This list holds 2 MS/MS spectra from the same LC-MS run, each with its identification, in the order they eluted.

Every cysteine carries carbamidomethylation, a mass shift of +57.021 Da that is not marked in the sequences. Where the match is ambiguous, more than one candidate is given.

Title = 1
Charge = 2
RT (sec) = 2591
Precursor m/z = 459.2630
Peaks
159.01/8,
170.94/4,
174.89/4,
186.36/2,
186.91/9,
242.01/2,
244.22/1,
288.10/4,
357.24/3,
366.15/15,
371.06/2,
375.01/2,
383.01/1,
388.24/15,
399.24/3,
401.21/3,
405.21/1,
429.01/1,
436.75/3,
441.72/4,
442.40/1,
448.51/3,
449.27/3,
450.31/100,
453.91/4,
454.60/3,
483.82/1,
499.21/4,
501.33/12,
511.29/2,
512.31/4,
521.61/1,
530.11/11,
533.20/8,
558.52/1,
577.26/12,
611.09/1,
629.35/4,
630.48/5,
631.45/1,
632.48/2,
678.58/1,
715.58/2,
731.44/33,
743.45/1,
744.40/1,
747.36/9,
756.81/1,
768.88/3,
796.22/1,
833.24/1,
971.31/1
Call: SVTEIVNR
Posterior probability: 95%
Modified residues: none
Elemental formula: C38H68N12O14
Calculated monoisotopic mass: 916.4978 Da
Error: +14.9 ppm
Bonds covered: 6 of 7
Protein: Methylenetetrahydrofolate reductase (metF, A0A975GSR5)
Order taken from the database: S1-V2
Peak labels: 450.31 [precursor-18^2+], 731.44 [y6], 366.15 [y6^2+], 388.24 [y3], 501.33 [y4], 530.11 [b5], 186.91 [b2], 159.01 [a2], 630.48 [y5], 174.89 [y1], 629.35 [b6], 288.10 [b3], 512.31 [b5-18], 399.24 [b4-18], 357.24 [y6-18^2+], 631.45 [y5 iso1]

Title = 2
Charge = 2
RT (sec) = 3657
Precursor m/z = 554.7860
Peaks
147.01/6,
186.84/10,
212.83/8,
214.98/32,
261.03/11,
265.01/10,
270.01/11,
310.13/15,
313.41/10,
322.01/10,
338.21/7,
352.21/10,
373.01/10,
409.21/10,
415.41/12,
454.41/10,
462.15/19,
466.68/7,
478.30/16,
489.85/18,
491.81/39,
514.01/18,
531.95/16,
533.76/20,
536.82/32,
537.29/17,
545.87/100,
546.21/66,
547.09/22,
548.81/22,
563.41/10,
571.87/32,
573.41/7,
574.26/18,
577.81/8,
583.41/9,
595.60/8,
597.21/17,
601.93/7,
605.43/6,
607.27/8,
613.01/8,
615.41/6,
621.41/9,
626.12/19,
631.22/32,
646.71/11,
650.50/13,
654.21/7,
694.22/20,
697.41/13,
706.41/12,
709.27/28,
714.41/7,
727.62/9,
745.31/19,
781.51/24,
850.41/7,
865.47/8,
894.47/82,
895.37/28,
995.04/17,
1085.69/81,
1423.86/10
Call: ITLSSEPYAK
Posterior probability: 95%
Modified residues: none
Elemental formula: C50H81N11O17
Calculated monoisotopic mass: 1107.5812 Da
Error: -21.4 ppm
Bonds covered: 6 of 9
Protein: Chaperone protein, DnaK-like (dnm_020320, A0A975BHV4)
Order taken from the database: I1-T2, P7-A9
Peak labels: 545.87 [precursor-18^2+], 894.47 [y8], 631.22 [b6], 214.98 [b2], 895.37 [y8 iso1], 781.51 [y7], 694.22 [y6], 478.30 [y4], 310.13 [b3-18], 607.27 [y5], 147.01 [y1]

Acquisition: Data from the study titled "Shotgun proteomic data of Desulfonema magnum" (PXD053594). Organism of origin: Desulfonema magnum str. Montpellier. The study asks how the sulfate-reducing Desulfobacteraceae family achieves its broad substrate range, using proteogenomics of six representative species grown on many substrates. This dataset holds shotgun proteomes of Desulfonema magnum cells grown with different single organic substrates (aliphatic acids and aromatic compounds), one run per substrate here. Experimental condition: material: cells; medium: phenylacetate; extract: whole-cell lysate, in-solution tryptic digest (shotgun). Digest: trypsin. Tandem mass spectra were obtained on Bruker Daltonics amaZon series. MS2 resolution: low (0.5 m/z tolerance).